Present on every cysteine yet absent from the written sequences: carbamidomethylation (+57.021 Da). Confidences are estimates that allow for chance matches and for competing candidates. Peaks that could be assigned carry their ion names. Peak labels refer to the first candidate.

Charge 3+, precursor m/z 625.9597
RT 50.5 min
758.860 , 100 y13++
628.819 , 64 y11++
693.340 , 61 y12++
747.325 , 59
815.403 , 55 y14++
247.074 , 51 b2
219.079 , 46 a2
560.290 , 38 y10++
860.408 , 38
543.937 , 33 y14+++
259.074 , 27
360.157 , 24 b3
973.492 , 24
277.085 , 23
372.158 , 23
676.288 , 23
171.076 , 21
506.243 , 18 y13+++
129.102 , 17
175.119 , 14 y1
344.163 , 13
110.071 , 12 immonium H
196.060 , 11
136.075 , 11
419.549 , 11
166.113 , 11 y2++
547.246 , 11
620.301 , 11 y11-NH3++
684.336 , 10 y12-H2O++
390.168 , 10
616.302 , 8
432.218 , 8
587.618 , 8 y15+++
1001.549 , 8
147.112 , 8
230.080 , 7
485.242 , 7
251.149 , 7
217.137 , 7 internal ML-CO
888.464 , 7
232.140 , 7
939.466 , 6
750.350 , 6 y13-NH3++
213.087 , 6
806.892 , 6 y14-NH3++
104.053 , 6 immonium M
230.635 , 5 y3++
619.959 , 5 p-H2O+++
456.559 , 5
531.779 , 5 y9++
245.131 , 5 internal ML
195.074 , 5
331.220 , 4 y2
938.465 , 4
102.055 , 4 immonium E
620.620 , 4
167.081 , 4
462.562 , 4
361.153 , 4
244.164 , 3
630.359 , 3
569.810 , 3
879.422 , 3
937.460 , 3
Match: DMLMEHGATTSLEERR (99%)
Modified residues: none; Formula: C75H126N24O28S2; Calculated mass: 1874.8615 Da; Backbone bonds with an ion: 10 of 15; Protein: Bifunctional purine biosynthesis protein PurH (purH, A0A415A727); Taxon: Bacteroides intestinalis; Measured neutral mass: 1874.857 Da; Residues the ladder does not order: A8-E13
Likely co-fragmented peptide: EM(ox)ILAEDAEGR (2+), giving 232.14 -> y2, 277.09 -> b2, 390.17 -> b3, 432.22 -> y4, 547.25 -> y5, 676.29 -> y6, 747.33 -> y7, 860.41 -> y8, 973.49 -> y9

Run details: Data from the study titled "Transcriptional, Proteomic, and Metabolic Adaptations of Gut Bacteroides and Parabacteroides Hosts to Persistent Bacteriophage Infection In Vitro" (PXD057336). Digestion protease: trypsin. The instrument in this experiment was Orbitrap Exploris 480; ions were fragmented by HCD.